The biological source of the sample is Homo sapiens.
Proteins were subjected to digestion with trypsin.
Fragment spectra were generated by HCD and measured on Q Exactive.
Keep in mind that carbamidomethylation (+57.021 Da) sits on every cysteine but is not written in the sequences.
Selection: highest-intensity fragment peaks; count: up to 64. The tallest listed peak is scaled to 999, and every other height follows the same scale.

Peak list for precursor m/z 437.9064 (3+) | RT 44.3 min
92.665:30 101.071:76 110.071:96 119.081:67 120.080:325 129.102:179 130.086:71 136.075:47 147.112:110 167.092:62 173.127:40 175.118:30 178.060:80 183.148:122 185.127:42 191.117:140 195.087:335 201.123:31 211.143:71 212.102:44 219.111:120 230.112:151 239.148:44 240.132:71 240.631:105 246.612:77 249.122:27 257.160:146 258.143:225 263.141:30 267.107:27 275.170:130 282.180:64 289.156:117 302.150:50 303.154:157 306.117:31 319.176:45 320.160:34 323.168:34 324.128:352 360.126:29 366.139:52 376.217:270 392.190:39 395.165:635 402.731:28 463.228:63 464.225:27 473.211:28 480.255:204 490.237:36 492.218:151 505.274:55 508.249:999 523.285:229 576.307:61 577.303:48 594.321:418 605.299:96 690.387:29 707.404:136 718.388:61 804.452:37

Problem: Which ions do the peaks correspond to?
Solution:
- y1 +K, 147.112
- y2 +Q, 275.170
- y3 +T, 376.217
- y4 +F, 523.285
- y5 +A, 594.321
- y6 +L, 707.404
- y7 +P, 804.452
- y7++, 402.731
- b2 +GH, 195.087
- b3 +E, 324.128
- b4 +A, 395.165
- b5 +L, 508.249
- b6 +P, 605.299
- b6++, 303.154
- b7 +L, 718.388
- y1-H2O, 129.102
- y1-NH3, 130.086
- y2-H2O, 257.160
- y2-NH3, 258.143
- y4-H2O, 505.274
- y5-H2O, 576.307
- b3-H2O, 306.117
- b5-H2O, 490.237
- a2, 167.092
- a5, 480.255
- a6, 577.303
- a7, 690.387
- int LP-CO, 183.148
- int AL, 185.127
- int AF-CO, 191.117
- int LP, 211.143
- int TQ-H2O, 212.102
- int AF, 219.111
- int TQ, 230.112
- int FT, 249.122
- int HE, 267.107
- int ALP, 282.180
- int AFT-H2O, 302.150
- int AFT, 320.160
- imm. Q, 101.071
- imm. H, 110.071
- imm. F, 120.080

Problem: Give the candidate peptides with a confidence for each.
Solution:
1. GHEALPLAFTQK	0.99

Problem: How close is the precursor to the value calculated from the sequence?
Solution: The calculated m/z equals 437.9067; accordingly, the error equals -0.7 ppm.

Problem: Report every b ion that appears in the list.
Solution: b2, b3, b4, b5, b6 and b7.

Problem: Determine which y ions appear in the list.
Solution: y1, y2, y3, y4, y5, y6 and y7.